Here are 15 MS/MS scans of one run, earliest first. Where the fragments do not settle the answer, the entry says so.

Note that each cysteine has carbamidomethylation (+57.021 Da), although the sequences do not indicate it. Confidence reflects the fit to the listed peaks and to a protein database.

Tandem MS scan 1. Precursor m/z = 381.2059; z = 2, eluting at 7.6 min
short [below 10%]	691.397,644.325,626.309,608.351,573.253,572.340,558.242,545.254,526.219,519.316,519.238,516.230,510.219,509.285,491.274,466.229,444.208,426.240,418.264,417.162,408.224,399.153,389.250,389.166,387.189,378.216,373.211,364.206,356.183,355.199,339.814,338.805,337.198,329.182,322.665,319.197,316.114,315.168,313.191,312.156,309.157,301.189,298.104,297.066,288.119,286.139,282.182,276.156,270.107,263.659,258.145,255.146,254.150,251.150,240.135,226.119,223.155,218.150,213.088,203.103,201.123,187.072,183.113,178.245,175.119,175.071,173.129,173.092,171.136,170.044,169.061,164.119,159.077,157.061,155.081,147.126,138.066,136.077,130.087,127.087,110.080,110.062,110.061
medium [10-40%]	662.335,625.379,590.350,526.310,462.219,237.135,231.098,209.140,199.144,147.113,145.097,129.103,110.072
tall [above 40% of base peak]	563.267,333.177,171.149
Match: VVTEGEK
Probability: 0.95
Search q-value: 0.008 | Neutral mass: 760.397 Da
Peak labels: 563.27: y5, 171.15: a2, 333.18: y3, 662.34: y6, 147.11: y1, 129.10: y1-H2O, 462.22: y4, 199.14: b2, 231.10: int TE, 288.12: int TEG, 644.33: y6-H2O, 417.16: int TEGE, 203.10: int TE-CO, 130.09: y1-NH3, 276.16: y2, 444.21: y4-H2O, 258.15: y2-H2O, 187.07: int EG, 545.25: y5-H2O, 201.12: int VT, 315.17: y3-H2O, 173.13: int VT-CO, 316.11: int EGE, 298.10: int EGE-H2O, 270.11: int TEG-H2O, 213.09: int TE-H2O, 183.11: int VT-H2O, 282.18: b3-H2O, 322.67: y6-H2O++, 387.19: int VTEG, 169.06: int EG-H2O, 159.08: int EG-CO

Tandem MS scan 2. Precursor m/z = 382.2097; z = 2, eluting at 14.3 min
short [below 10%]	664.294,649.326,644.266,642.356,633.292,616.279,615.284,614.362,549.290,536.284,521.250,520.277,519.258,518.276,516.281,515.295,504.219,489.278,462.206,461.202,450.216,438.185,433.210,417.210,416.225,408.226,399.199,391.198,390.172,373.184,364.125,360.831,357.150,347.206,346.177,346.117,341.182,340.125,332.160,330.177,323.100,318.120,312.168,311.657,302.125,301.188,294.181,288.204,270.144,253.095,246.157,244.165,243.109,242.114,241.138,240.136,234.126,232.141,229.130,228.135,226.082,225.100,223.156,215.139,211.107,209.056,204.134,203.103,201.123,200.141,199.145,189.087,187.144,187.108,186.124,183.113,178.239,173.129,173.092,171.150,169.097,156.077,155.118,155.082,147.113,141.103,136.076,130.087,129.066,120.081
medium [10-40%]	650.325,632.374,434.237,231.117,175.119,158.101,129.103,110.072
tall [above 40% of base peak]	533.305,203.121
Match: MVVSTAR
Probability: 0.98
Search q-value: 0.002 | Neutral mass: 762.405 Da
Peak labels: 533.31: y5, 203.12: a2, 434.24: y4, 632.37: y6, 175.12: y1, 231.12: b2, 169.10: int VS-H2O, 229.13: y2-NH3, 515.30: y5-H2O, 330.18: y3-NH3, 516.28: y5-NH3, 347.21: y3, 187.11: int VS, 171.15: int VV-CO, 246.16: y2, 173.09: int TA, 199.15: int VV, 155.08: int TA-H2O, 416.23: y4-H2O, 614.36: y6-H2O, 189.09: int ST

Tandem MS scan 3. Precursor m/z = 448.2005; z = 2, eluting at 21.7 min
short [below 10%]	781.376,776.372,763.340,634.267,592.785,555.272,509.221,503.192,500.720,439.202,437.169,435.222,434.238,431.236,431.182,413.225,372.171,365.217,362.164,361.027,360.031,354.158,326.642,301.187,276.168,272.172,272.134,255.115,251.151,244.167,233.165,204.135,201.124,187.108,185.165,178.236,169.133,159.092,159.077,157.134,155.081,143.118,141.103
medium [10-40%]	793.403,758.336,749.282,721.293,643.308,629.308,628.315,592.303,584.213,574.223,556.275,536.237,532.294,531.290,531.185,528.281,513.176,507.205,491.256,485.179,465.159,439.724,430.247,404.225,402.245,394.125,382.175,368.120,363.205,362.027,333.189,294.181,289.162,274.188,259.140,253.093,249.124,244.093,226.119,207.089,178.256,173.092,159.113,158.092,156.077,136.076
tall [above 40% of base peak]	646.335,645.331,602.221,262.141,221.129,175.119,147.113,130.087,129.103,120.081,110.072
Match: not identified
Neutral mass: 894.386 Da

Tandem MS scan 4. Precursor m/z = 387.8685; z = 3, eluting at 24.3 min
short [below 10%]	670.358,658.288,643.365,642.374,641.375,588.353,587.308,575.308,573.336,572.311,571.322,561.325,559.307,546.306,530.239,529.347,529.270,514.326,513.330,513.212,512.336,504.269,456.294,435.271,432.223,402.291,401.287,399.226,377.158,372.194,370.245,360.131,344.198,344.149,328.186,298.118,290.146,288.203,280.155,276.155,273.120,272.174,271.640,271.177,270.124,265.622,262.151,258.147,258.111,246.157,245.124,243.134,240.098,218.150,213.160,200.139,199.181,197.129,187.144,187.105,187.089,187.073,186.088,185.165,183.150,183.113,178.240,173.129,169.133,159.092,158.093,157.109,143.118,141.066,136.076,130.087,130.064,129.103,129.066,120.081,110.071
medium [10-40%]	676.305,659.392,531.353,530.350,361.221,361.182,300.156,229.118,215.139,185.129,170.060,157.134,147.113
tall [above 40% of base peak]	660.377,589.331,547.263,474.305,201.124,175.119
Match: unassigned
Neutral mass: 1160.584 Da

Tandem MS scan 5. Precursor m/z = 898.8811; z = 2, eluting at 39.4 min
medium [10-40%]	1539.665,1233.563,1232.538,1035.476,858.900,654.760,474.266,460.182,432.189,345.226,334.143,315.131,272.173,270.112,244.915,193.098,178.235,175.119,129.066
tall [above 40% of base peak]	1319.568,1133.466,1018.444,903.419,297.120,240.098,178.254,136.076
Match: EQGYSVDDGENEEGIR
Probability: 0.99
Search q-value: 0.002 | Protein: Glycerol operon regulatory protein (Moth_0417, Q2RLE1) | Neutral mass: 1795.748 Da
Peak labels: 1133.47: y10, 903.42: y8, 1018.44: y9, 1319.57: y12, 297.12: b3-H2O, 136.08: Imm-Y, 240.10: b2-H2O, 1232.54: y11, 1539.67: y14, 315.13: b3, 345.23: y3, 175.12: y1, 474.27: y4, 460.18: b4-H2O

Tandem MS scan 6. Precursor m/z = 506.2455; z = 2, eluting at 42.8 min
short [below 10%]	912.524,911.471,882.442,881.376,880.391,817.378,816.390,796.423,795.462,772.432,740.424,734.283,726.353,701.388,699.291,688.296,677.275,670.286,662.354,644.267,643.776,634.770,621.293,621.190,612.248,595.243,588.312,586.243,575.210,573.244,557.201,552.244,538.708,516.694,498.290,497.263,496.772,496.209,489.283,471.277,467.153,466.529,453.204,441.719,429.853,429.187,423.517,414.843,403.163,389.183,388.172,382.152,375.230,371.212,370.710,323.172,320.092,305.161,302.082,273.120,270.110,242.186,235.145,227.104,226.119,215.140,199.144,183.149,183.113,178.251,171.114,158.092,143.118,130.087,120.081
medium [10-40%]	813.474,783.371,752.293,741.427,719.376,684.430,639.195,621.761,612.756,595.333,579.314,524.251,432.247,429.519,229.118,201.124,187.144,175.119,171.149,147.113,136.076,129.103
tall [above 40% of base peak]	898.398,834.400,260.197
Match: unidentified
Neutral mass: 1010.476 Da

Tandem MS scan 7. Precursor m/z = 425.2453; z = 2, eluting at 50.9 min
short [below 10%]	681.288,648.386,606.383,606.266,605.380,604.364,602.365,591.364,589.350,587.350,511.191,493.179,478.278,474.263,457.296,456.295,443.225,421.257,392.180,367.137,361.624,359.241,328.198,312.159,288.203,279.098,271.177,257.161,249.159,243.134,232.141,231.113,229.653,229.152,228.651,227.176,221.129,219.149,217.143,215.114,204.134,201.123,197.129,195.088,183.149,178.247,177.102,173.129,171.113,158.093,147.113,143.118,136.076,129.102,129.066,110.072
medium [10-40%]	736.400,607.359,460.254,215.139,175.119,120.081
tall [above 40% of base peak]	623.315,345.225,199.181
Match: LIYDLGR
Probability: 0.95
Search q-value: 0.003 | Neutral mass: 848.476 Da
Peak labels: 623.32: y5, 199.18: a2, 345.23: y3, 736.40: y6, 175.12: y1, 460.25: y4, 136.08: Imm-Y, 227.18: b2, 328.20: y3-NH3, 158.09: y1-NH3, 279.10: int YD, 215.11: y2-NH3, 232.14: y2, 143.12: int LG-CO, 392.18: int IYD, 443.23: y4-NH3, 312.16: y5++, 171.11: int LG

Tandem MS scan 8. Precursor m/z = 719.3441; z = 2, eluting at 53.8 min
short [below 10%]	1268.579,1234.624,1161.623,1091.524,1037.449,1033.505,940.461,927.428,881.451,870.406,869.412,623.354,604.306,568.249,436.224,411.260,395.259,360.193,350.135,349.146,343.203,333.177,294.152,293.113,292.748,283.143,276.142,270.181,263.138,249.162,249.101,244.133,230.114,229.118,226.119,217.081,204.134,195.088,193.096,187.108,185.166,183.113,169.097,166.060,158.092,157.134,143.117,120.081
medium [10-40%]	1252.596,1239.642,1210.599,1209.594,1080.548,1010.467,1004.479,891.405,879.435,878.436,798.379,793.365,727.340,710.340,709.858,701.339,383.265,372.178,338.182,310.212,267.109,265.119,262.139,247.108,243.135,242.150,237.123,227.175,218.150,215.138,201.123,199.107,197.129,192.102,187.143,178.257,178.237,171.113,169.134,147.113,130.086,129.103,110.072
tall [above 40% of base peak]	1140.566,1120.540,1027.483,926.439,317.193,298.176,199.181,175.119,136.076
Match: unassigned
Neutral mass: 1436.674 Da

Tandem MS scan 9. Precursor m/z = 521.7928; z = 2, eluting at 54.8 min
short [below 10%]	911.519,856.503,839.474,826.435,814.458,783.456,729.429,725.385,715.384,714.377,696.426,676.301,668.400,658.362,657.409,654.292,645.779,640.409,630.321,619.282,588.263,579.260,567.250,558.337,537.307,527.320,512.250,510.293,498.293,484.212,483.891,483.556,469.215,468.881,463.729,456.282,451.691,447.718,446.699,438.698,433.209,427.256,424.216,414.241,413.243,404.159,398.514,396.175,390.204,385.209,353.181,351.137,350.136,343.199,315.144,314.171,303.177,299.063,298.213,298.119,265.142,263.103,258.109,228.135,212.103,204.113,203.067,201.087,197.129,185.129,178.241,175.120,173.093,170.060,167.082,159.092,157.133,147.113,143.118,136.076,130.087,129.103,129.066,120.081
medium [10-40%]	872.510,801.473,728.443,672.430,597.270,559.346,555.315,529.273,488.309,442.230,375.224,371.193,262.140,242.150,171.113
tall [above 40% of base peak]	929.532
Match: WQAVVNIGR
Probability: 0.80
Lower-ranked matches: other, probability 0.20
Neutral mass: 1041.571 Da
Peak labels: 728.44: y7, 159.09: Imm-W, 839.47: y8-NH3, 175.12: y1, 657.41: y6, 558.34: y5, 298.12: b2-NH3, 856.50: y8, 315.14: b2
Further peaks fit a co-eluting peptide: IGAEIAIIDK, 2+, precursor 521.81. Ions: 147.11: y1, 171.11: b2, 242.15: b3, 262.14: y2, 371.19: b4, 375.22: y3, 488.31: y4, 555.32: b6, 559.35: y5, 668.40: b7, 672.43: y6, 801.47: y7, 872.51: y8, 929.53: y9

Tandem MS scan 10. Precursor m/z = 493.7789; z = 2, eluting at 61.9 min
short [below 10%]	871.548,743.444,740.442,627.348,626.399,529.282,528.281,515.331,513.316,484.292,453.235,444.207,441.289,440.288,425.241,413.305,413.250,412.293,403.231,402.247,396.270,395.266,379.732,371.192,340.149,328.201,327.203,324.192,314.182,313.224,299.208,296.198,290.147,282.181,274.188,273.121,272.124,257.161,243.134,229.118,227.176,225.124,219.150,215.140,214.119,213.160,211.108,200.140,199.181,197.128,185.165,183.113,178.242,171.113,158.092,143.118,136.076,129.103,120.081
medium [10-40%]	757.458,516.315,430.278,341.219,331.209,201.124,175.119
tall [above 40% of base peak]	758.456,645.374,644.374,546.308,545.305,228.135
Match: EVLELIDR
Probability: 0.90
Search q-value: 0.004 | Neutral mass: 985.543 Da
Peak labels: 516.32: y4, 175.12: y1, 201.12: a2, 403.23: y3, 627.35: y5-H2O, 290.15: y2, 324.19: b3-H2O, 229.12: b2, 158.09: y1-NH3, 453.24: b4-H2O, 211.11: b2-H2O, 273.12: y2-NH3
Further peaks fit a co-eluting peptide: GGLLVDVGVR, 2+, precursor 492.80. Ions: 228.14: b3, 274.19: y2, 331.21: y3, 341.22: b4, 430.28: y4, 440.29: b5, 545.31: y5, 644.37: y6, 757.46: y7

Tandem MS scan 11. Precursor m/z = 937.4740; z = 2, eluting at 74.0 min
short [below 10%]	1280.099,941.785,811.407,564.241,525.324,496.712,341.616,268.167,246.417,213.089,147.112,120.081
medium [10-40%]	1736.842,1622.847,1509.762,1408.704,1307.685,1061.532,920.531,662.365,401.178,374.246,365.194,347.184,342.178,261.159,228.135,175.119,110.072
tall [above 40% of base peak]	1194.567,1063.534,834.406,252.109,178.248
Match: HNITTIMPAYAGIAGMGR
Probability: 0.90
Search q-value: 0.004 | Protein: Glycosyltransferase subfamily 4-like N-terminal domain-containing protein (Moth_0664, Q2RKP9) | Neutral mass: 1872.933 Da
Peak labels: 1063.53: y11, 252.11: b2, 1194.57: y12, 1509.76: y15, 110.07: Imm-H, 347.18: b3-H2O, 1622.85: y16, 365.19: b3, 175.12: y1, 1408.70: y14, 1307.69: y13, 228.14: int NI, 662.37: b6-H2O, 811.41: b7

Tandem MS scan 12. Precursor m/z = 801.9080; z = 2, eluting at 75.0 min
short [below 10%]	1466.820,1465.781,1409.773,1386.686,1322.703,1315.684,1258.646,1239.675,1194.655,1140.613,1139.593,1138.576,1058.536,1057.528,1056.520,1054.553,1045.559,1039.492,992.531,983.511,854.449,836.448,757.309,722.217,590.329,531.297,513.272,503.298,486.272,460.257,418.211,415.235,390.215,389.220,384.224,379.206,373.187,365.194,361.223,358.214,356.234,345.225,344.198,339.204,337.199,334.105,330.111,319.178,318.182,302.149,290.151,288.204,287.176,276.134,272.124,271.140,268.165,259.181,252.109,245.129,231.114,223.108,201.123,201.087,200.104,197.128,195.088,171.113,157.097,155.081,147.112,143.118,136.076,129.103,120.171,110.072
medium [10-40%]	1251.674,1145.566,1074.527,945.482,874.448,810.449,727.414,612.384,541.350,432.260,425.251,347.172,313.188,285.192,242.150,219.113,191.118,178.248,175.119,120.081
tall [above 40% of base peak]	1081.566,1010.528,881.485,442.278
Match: not identified
Neutral mass: 1601.801 Da

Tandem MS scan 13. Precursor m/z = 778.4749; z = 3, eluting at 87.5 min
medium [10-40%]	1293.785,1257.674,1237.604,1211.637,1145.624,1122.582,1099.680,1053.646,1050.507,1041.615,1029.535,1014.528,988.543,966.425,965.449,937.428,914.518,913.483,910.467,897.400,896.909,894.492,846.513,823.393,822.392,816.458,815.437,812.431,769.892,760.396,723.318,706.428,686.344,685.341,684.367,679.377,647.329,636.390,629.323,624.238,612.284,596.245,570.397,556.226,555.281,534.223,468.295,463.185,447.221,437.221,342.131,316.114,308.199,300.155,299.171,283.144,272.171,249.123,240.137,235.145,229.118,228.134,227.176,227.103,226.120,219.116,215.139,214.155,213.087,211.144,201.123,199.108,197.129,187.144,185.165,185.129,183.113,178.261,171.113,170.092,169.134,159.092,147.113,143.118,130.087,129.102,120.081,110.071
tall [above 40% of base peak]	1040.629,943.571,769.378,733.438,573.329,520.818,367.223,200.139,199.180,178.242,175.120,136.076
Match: IILTFKPLPAAGAPPLPPAPPVR
Probability: 0.90
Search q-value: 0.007 | Neutral mass: 2332.403 Da
Peak labels: 520.82: y10++, 733.44: y7, 367.22: y7++, 1040.63: y10, 943.57: y9, 175.12: y1, 199.18: a2, 120.08: Imm-F, 227.18: b2, 636.39: y6, 308.20: int PLP, 1293.79: b13, 468.30: y4, 240.14: int PAA, 226.12: int GAP

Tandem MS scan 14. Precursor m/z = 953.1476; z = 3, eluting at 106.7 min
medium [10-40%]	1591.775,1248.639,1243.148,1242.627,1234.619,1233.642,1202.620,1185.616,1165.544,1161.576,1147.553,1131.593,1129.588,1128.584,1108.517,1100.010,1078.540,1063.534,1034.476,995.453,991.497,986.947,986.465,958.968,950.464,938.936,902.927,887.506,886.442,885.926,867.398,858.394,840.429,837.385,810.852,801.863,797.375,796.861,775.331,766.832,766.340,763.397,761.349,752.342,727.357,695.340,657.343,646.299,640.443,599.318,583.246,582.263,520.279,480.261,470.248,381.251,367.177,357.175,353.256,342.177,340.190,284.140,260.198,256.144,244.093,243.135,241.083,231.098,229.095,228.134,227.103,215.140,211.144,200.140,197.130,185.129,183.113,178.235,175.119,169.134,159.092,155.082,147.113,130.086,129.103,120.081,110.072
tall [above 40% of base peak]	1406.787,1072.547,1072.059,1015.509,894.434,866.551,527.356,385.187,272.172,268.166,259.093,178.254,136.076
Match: unknown
Neutral mass: 2856.421 Da

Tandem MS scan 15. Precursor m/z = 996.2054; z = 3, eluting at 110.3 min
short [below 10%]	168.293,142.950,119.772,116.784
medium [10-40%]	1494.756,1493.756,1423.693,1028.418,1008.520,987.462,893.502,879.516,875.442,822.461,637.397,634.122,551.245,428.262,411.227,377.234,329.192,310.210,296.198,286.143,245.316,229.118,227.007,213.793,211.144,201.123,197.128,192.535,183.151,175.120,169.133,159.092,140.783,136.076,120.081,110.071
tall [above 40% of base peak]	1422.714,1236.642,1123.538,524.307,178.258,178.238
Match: none found
Neutral mass: 2985.594 Da

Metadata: The material is from Moorella thermoacetica ATCC 39073. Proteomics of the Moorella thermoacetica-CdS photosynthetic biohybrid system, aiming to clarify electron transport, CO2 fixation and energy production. Experimental condition: strain: ATCC 39073. Digest: trypsin. Setup: Orbitrap Fusion Lumos, HCD.